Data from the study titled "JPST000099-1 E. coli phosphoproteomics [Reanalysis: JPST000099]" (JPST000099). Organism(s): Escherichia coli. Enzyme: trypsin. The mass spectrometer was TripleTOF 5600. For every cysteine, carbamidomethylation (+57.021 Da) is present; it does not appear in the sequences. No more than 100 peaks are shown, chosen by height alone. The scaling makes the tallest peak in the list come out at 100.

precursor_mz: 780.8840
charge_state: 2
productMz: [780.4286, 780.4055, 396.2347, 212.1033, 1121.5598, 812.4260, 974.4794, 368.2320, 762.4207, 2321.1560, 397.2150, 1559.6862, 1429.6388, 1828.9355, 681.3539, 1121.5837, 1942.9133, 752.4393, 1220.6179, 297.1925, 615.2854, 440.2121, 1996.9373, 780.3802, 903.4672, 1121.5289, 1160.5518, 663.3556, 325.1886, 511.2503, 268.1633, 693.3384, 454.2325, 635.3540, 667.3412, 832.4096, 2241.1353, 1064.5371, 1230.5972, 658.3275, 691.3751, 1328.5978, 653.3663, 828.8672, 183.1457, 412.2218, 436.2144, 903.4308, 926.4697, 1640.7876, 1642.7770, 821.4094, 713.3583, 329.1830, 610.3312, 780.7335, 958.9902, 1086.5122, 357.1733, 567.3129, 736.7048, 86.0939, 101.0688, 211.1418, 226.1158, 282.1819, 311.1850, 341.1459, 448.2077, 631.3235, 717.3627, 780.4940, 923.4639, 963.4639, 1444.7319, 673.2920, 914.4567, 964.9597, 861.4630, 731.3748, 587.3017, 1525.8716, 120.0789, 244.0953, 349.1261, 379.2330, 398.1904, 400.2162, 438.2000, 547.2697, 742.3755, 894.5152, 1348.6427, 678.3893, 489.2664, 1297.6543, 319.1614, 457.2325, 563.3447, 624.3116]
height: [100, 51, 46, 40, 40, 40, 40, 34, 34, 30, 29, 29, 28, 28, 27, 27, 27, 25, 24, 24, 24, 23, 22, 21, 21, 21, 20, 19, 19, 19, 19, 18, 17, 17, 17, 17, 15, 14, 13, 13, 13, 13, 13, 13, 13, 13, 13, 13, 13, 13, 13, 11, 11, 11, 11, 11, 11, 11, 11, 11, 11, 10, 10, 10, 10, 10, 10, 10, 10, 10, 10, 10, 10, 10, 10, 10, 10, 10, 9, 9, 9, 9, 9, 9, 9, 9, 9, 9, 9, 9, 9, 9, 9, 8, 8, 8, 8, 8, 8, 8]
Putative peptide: DPQVFAAGDIVEGDK (prob. 0.99)
Modified residues: none; Elemental formula: C68H105N17O25; Bonds covered: 8 of 14; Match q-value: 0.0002; Protein: NAD-dependent dihydropyrimidine dehydrogenase subunit PreT (preT, Q8X645); Residues: 372-386; Protein's organism: Escherichia coli; Observed mass: 1559.753 Da
Peak assignments:
m/z 86.0939: imm. L/I
m/z 120.0789: imm. F
m/z 319.1614: y3
m/z 341.1459: b3
m/z 412.2218: a4
m/z 440.2121: b4
m/z 448.2077: y4
m/z 547.2697: y5
m/z 658.3275: b6
m/z 832.4096: y8
m/z 903.4308: y9
m/z 974.4794: y10
m/z 1121.5598: y11
m/z 1220.6179: y12